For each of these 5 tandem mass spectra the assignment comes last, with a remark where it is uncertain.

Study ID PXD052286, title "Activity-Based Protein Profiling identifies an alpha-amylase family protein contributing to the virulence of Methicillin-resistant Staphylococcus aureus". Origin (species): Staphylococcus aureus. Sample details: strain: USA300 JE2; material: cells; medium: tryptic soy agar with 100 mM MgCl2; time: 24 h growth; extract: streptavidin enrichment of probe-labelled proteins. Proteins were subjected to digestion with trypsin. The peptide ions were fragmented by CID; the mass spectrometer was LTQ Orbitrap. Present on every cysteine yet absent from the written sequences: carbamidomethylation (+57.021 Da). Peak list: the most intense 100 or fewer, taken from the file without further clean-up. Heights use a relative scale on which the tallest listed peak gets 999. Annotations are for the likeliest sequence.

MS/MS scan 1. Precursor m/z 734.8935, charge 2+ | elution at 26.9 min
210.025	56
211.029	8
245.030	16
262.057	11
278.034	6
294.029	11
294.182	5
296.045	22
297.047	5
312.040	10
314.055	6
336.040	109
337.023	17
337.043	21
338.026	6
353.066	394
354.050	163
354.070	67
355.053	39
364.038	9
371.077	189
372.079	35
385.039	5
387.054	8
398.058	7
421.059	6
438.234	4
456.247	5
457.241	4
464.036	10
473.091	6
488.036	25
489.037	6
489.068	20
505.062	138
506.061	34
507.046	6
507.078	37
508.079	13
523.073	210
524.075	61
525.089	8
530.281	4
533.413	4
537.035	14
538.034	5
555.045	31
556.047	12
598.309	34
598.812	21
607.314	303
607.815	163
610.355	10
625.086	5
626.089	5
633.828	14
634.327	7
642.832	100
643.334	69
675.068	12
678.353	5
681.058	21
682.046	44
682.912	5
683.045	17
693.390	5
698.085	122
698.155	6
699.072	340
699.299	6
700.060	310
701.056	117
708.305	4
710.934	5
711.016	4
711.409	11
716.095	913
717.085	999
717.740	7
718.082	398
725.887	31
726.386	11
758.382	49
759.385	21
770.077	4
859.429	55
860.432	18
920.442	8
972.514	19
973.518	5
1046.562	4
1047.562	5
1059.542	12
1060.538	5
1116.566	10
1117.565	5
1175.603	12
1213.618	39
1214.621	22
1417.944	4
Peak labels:
mz,ion
294.182,y2
758.382,y6
859.429,y7
972.514,y8
1059.542,y9
530.281,y9²⁺
1116.566,y10
1213.618,y11
607.314,y11²⁺
642.832,y12²⁺
678.353,y13²⁺
610.355,b7
711.409,b8
1046.562,b11
1175.603,b12
598.309,y11-H2O²⁺
633.828,y12-H2O²⁺
693.390,b8-H2O
725.887,precursor-H2O²⁺
598.812,y11-H2O²⁺+i
607.815,y11²⁺+i
634.327,y12-H2O²⁺+i
643.334,y12²⁺+i
726.386,precursor-H2O²⁺+i
759.385,y6+i
860.432,y7+i
973.518,y8+i
1047.562,b11+i
1060.538,y9+i
1117.565,y10+i
1214.621,y11+i
Call: LAAPGSITPHTEFK (prob. 90%)
Calculated mass: 1467.7722 Da
Error: +0.2 ppm
Bond coverage: 10 of 13

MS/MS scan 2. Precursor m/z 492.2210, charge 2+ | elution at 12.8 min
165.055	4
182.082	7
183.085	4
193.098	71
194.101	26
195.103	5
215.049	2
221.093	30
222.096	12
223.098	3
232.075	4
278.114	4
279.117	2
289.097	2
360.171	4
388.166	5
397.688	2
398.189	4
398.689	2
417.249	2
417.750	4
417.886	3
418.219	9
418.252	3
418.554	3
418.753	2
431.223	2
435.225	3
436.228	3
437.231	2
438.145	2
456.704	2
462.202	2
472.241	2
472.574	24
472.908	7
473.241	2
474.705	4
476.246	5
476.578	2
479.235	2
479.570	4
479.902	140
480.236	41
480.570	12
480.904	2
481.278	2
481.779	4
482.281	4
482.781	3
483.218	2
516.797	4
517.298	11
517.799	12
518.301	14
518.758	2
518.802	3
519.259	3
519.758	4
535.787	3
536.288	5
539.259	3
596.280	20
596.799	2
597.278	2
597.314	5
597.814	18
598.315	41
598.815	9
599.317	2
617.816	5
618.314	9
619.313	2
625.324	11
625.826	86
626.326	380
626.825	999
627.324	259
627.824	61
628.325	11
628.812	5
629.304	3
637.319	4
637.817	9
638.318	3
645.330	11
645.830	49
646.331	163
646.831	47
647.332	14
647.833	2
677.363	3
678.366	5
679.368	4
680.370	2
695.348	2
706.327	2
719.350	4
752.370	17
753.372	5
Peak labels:
mz,ion
539.259,y5
596.280,y6
695.348,y7
752.370,y8
456.704,y9²⁺
232.075,b2
289.097,b3
388.166,b4
360.171,a4
483.218,precursor-H2O²⁺
597.278,y6+i
753.372,y8+i
Call: ACGVGGYGSR (prob. 60%); alternatively other (prob. 40%)

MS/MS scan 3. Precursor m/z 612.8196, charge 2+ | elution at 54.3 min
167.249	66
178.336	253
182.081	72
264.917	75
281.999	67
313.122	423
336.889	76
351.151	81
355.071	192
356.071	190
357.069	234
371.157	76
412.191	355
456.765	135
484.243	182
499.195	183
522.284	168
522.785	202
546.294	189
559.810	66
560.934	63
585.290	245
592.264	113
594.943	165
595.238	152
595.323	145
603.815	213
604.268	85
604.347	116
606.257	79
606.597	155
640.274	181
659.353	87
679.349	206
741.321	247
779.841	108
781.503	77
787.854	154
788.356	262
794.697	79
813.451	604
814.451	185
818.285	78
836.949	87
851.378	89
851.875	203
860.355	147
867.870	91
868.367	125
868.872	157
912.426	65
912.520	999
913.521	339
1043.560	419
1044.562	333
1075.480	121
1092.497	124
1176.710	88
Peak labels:
mz,ion
182.081,y1
313.122,y2
412.191,y3
679.349,y6
546.294,b5
813.451,b8
912.520,b9
1043.560,b10
603.815,precursor-H2O²⁺
814.451,b8+i
913.521,b9+i
1044.562,b10+i
Call: IIFGDPAVVMY (prob. 65%); alternatively other (prob. 35%)

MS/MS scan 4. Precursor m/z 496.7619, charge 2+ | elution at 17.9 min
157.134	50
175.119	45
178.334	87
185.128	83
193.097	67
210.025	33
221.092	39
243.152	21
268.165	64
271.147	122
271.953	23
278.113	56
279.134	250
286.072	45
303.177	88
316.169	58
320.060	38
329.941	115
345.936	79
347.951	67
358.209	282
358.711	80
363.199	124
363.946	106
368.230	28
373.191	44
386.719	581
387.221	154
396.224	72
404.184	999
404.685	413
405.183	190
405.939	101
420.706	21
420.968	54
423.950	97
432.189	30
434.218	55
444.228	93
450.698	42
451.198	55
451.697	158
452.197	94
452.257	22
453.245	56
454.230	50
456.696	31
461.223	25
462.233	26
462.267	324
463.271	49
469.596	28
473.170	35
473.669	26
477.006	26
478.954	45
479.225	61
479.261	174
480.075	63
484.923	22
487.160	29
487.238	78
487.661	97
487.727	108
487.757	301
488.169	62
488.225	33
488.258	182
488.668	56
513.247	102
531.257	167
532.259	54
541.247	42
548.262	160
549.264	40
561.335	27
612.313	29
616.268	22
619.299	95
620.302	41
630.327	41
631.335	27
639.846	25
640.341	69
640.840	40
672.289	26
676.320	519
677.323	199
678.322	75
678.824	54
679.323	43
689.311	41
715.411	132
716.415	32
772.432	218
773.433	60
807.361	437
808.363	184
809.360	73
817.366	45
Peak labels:
mz,ion
175.119,y1
363.199,y3
462.267,y4
561.335,y5
715.411,y7
358.209,y7²⁺
772.432,y8
386.719,y8²⁺
221.092,b2
278.113,b3
432.189,b5
531.257,b6
630.327,b7
513.247,b6-H2O
612.313,b7-H2O
193.097,a2
487.757,precursor-H2O²⁺
387.221,VVTS internal
358.711,y7²⁺+i
463.271,y4+i
488.258,precursor-H2O²⁺+i
532.259,b6+i
631.335,b7+i
716.415,y7+i
773.433,y8+i
Call: GYGPGVVTSR (prob. 99%)
Calculated mass: 991.5087 Da
Error: +0.6 ppm
Bond coverage: 6 of 9

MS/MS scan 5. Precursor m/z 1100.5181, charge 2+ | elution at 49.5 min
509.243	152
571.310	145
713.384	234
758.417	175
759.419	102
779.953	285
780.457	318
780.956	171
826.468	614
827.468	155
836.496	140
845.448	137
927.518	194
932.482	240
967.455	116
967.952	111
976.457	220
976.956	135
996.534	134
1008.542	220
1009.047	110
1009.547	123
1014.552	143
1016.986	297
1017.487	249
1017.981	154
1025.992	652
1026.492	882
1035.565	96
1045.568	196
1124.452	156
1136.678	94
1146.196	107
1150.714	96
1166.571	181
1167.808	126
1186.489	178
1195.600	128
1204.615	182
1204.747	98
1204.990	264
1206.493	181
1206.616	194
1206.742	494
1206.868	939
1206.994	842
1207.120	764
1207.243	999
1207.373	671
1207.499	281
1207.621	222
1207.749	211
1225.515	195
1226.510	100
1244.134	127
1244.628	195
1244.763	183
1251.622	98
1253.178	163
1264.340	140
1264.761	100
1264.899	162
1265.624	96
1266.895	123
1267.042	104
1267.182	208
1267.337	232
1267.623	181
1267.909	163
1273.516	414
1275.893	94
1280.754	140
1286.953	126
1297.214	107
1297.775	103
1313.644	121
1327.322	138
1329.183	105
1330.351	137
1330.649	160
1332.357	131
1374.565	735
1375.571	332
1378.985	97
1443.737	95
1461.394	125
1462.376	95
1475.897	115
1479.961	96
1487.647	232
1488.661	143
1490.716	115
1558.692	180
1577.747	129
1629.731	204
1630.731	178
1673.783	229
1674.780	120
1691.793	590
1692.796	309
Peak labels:
mz,ion
509.243,y4
1186.489,y10
1273.516,y11
1374.565,y12
1487.647,y13
1558.692,y14
1629.731,y15
571.310,b6
713.384,b8
826.468,b9
927.518,b10
1014.552,b11
1490.716,b15
1577.747,b16
1691.793,b17
996.534,b11-H2O
1673.783,b17-H2O
827.468,b9+i
1375.571,y12+i
1488.661,y13+i
1630.731,y15+i
1674.780,b17-H2O+i
1692.796,b17+i
Call: TGDIAIAAITSCTNTSNPYVM (prob. 90%)
Calculated mass: 2199.0188 Da
Error: +1.3 ppm
Bond coverage: 9 of 20